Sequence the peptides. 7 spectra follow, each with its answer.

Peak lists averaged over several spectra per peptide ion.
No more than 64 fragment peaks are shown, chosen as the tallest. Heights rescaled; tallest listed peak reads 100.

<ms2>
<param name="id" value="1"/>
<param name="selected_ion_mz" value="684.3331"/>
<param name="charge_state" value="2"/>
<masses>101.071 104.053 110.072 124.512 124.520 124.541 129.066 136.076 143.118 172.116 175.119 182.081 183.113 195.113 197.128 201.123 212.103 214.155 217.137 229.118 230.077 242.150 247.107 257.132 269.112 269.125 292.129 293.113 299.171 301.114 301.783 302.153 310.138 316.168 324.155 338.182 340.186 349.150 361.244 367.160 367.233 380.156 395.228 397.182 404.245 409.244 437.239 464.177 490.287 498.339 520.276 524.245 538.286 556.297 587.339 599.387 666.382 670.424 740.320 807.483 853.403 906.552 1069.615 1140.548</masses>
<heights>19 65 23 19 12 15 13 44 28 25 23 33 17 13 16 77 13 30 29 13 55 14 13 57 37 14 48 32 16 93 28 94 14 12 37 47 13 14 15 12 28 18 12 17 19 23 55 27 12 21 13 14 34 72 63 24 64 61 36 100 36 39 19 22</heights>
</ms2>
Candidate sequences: {"QIGIYSPNGQQY": 0.90}
Modified residues: none
Elemental formula: C61H90N16O20
Calculated mass: 1366.6517 Da
Protein match: Pyruvate dehydrogenase E1 component (aceE, P0AFG8)
Stretches of unproven order: Q1-I2, I4-Q10
Peak labels:
101.071	a(1)
136.076	imm Y
182.081	y(1)
214.155	a(2)
242.150	b(2)
292.129	y(2)-H2O
293.113	y(2)-NH3
299.171	b(3)
310.138	y(2)
395.228	b(4)-NH3

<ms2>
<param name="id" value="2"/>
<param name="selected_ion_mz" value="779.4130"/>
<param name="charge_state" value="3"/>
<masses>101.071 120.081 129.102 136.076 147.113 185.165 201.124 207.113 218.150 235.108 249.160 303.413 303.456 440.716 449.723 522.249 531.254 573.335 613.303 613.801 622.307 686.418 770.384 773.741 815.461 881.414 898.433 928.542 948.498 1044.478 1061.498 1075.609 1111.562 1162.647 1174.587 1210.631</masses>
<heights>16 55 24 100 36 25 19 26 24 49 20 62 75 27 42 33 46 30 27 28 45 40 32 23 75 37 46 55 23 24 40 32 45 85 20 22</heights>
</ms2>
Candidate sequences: {"QADERVAQYISFLELNQIAK": 0.99}
Modified residues: none
Elemental formula: C104H166N28O33
Calculated mass: 2335.2172 Da
Protein match: Uncharacterized protein YggE (yggE, P0ADS6)
Stretches of unproven order: Q1-A7, N16-I18
Peak labels:
101.071	a(1)
120.081	imm F
129.102	y(1)-H2O
136.076	imm Y
147.113	y(1)
201.124	y(2)-NH3
207.113	int SF-CO
218.150	y(2)
235.108	int SF
440.716	b(8)-H2O^2
449.723	b(8)^2
522.249	b(9)-H2O^2
531.254	b(9)^2
573.335	y(5)
622.307	b(11)-H2O^2
686.418	y(6)
770.384	b(7)
773.741	prec-NH3^3
815.461	y(7)
881.414	b(8)-NH3
898.433	b(8)
928.542	y(8)
1044.478	b(9)-NH3
1061.498	b(9)
1075.609	y(9)
1162.647	y(10)
1174.587	b(10)

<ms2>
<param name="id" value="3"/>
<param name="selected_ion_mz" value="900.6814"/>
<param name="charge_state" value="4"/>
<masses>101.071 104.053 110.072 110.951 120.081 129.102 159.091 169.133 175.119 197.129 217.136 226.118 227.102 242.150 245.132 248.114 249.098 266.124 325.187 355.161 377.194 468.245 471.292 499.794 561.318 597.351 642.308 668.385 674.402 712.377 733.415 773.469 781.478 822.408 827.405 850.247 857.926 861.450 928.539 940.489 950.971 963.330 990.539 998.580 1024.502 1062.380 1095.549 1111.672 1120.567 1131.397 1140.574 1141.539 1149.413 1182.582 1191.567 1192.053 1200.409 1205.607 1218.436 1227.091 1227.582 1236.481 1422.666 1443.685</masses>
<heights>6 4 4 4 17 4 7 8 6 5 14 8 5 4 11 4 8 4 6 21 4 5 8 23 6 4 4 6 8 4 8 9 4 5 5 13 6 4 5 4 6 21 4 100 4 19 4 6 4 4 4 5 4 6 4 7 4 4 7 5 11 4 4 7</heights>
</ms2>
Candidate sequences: {"QHPDKAQEVLATAN(+0.98)EVADHADAFAELDYNIFR": 0.90}
Modified residues: deamidation on N14
Elemental formula: C158H235N43O54
Calculated mass: 3598.6965 Da
Protein match: Fatty acid metabolism regulator protein (fadR, P0A8V6)
Stretches of unproven order: Q1-H2, P3-L10, A13-F23, A24-E25, Y28-F31
Peak labels:
101.071	a(1)
110.072	imm H
120.081	imm F
175.119	y(1)
248.114	b(2)-H2O
249.098	b(2)-NH3
266.124	b(2)
712.377	y(5)
827.405	y(6)
857.926	b(16)-H2O^2
940.489	y(7)
950.971	b(18)-H2O^2
1140.574	y(9)
1141.539	y(20)^2
1192.053	y(21)^2
1227.582	y(22)^2

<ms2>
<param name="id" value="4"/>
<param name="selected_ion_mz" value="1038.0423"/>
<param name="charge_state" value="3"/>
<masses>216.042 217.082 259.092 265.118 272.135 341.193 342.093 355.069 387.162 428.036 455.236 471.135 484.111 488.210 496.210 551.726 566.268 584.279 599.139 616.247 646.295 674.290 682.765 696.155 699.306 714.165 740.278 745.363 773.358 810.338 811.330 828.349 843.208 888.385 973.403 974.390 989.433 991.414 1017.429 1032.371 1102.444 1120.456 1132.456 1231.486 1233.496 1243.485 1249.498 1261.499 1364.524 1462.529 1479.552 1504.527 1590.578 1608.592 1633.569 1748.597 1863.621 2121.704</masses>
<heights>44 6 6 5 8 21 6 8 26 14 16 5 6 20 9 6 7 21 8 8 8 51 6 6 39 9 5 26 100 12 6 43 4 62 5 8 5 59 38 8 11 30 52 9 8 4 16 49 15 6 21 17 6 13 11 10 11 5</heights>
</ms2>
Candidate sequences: {"RDDTWVDEDEY(+79.97)EDDEEYEDENHGK": 0.99}
Modified residues: phosphorylation on Y11
Elemental formula: C125H171N32O60P
Calculated mass: 3111.1051 Da
Protein match: DNA translocase FtsK (ftsK, P46889)
Stretches of unproven order: R1-D2, H22-K24
Peak labels:
216.042	imm Y(ph)
217.082	int DT
259.092	int EE
272.135	b(2)
341.193	y(3)
387.162	b(3)
455.236	y(4)
488.210	b(4)
496.210	y(8)^2
551.726	y(9)-H2O^2
566.268	y(5)-H2O
584.279	y(5)
616.247	y(10)-H2O^2
646.295	a(5)
674.290	b(5)
682.765	y(11)^2
699.306	y(6)
740.278	y(12)^2
745.363	a(6)
773.358	b(6)
810.338	y(7)-H2O
811.330	y(7)-NH3
828.349	y(7)
888.385	b(7)
973.403	y(8)-H2O
974.390	y(8)-NH3
989.433	a(8)
991.414	y(8)
1017.429	b(8)
1032.371	prec-NH3^3
1102.444	y(9)-H2O
1120.456	y(9)
1132.456	b(9)
1231.486	y(10)-H2O
1233.496	a(10)
1243.485	b(10)-H2O
1249.498	y(10)
1261.499	b(10)
1364.524	y(11)
1462.529	y(12)-NH3
1479.552	y(12)
1504.527	b(11)
1590.578	y(13)-H2O
1608.592	y(13)
1633.569	b(12)
1748.597	b(13)
1863.621	b(14)
2121.704	b(16)

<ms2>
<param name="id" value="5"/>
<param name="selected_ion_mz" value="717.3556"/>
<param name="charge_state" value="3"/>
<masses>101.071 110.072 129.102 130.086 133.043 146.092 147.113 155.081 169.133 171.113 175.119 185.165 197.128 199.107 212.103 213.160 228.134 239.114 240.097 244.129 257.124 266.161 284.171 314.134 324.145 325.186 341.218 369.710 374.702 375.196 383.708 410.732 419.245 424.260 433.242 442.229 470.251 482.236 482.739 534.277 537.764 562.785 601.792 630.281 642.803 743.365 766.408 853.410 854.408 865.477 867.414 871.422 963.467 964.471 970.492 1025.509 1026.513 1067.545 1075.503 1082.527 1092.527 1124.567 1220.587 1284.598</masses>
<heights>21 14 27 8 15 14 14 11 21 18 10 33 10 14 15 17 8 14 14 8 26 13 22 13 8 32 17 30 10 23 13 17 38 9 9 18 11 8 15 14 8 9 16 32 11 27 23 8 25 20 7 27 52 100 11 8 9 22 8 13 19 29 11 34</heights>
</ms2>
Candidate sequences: {"PTDKPN(+0.98)LVC(+57.02)GPVQIC(+57.02)WHK": 0.99}
Modified residues: deamidation on N6, carbamidomethylation on C9 and carbamidomethylation on C15
Elemental formula: C95H148N26O27S2
Calculated mass: 2149.0449 Da
Stretches of unproven order: P1-T2, P5-V8
Peak labels:
101.071	imm Q
110.072	imm H
129.102	y(1)-H2O
130.086	y(1)-NH3
133.043	imm C(cam)
147.113	y(1)
171.113	a(2)
199.107	b(2)
266.161	y(2)-H2O
284.171	y(2)
314.134	b(3)
325.186	int PVQ
341.218	int VQI
375.196	b(7)-H2O^2
442.229	b(4)
470.251	y(3)
534.277	y(8)^2
562.785	y(9)^2
630.281	y(4)
642.803	y(10)^2
743.365	y(5)
871.422	y(6)
970.492	y(7)
1067.545	y(8)
1124.567	y(9)
1284.598	y(10)

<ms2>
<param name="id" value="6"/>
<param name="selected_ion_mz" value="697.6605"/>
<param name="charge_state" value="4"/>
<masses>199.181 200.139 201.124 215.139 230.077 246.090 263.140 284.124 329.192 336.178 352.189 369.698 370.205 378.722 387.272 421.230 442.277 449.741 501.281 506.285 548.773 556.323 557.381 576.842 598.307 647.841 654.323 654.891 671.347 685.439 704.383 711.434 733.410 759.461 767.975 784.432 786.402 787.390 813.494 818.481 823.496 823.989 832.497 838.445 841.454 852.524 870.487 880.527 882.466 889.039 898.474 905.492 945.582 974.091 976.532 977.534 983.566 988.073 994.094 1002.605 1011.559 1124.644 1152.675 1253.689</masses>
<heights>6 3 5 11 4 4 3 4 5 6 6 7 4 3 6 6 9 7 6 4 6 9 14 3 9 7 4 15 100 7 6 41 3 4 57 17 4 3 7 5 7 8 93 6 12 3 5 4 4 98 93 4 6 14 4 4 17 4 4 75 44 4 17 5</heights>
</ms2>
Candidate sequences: {"RATINDIGGILELIRPLEQQGILVR": 0.99}
Modified residues: none
Elemental formula: C123H215N37O36
Calculated mass: 2786.6130 Da
Protein match: Amino-acid acetyltransferase (argA, P0A6C5)
Stretches of unproven order: R1-T3, P16-E18, G21-I22, L23-R25
Peak labels:
215.139	int TI
230.077	int ND
329.192	b(3)
336.178	b(6)^2
387.272	y(3)
421.230	b(8)^2
442.277	b(4)
449.741	b(9)^2
506.285	b(10)^2
556.323	b(5)
557.381	y(5)
576.842	y(10)^2
654.323	b(6)-NH3
654.891	y(11)^2
671.347	b(6)
685.439	y(6)
711.434	y(12)^2
759.461	y(13)-NH3^2
767.975	y(13)^2
784.432	b(7)
813.494	y(7)
818.481	b(15)^2
823.496	y(14)-H2O^2
823.989	y(14)-NH3^2
832.497	y(14)^2
841.454	b(8)
870.487	a(9)
880.527	y(15)-NH3^2
889.039	y(15)^2
898.474	b(9)
945.582	y(16)^2
974.091	y(17)^2
983.566	a(10)
988.073	b(18)^2
994.094	y(18)-NH3^2
1002.605	y(18)^2
1011.559	b(10)
1124.644	b(11)
1152.675	y(10)
1253.689	b(12)

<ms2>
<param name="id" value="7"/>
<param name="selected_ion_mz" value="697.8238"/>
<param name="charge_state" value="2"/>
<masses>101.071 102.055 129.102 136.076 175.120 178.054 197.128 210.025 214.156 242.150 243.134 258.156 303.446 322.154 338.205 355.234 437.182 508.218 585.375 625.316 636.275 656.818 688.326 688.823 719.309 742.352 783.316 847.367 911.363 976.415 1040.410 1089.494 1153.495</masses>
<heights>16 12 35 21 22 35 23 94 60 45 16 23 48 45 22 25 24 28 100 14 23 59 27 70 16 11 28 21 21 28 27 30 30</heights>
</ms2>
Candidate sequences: {"QLLEQM(+15.99)QADM(+15.99)R": 0.99}
Modified residues: oxidation on M6 and oxidation on M10
Elemental formula: C55H95N17O21S2
Calculated mass: 1393.6330 Da
Protein match: Cell division protein FtsN (ftsN, P29131)
Stretches of unproven order: Q1-L2
Peak labels:
101.071	a(1)
102.055	imm E
175.120	y(1)
214.156	a(2)
242.150	b(2)
243.134	int LE
258.156	y(2)-CH4SO
322.154	y(2)
338.205	b(3)-NH3
355.234	b(3)
437.182	y(3)
508.218	y(4)
636.275	y(5)
688.823	prec-H2O^2
719.309	y(6)-CH4SO
742.352	b(6)-NH3
783.316	y(6)
847.367	y(7)-CH4SO
911.363	y(7)
976.415	y(8)-CH4SO
1040.410	y(8)
1089.494	y(9)-CH4SO
1153.495	y(9)

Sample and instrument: This sample is of Escherichia coli origin. Fragmented using HCD.